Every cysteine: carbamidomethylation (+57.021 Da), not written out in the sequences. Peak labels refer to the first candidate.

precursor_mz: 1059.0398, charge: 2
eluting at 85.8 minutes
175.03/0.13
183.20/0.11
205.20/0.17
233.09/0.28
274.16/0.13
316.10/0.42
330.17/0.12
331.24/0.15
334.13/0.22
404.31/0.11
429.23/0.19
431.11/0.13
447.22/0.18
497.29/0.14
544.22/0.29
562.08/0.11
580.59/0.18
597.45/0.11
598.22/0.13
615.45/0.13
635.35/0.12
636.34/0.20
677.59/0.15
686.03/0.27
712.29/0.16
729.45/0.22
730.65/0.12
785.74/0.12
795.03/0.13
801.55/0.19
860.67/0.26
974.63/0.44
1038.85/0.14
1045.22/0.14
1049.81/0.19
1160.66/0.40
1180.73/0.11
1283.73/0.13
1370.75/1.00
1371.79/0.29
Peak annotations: y1 +R = 175.03, y2 +V = 274.16, y5 +DLI = 615.45, y8 +GTS = 860.67, y9 +N = 974.63, y10 +W = 1160.66, y12 +PI = 1370.75, y12²⁺ = 686.03, b2 +TM = 233.09, b3 +T = 334.13, b4 +I = 447.22, y5-H2O = 597.45, b3-H2O = 316.10, b4-H2O = 429.23, b5-H2O = 544.22, b7-H2O = 729.45, a2 = 205.20, y12 13C = 1371.79
Peptide: TMTIDGQPIWNGTSDLIVR
Confidence in the match: very strong
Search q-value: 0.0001
Precursor neutral mass: 2116.065 Da

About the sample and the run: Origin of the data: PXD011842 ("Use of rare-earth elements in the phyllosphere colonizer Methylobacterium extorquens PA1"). Sampled organism(s): Methylorubrum extorquens PA1. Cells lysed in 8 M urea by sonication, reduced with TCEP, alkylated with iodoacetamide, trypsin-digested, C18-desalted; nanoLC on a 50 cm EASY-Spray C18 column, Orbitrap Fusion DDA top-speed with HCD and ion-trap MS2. Sample conditions: strain: PA1; material: bacterial cells; setting: in planta (Arabidopsis thaliana phyllosphere). enzyme=trypsin. Instrument = Orbitrap Fusion; fragmentation = HCD. Fragment tolerance: 0.5 m/z.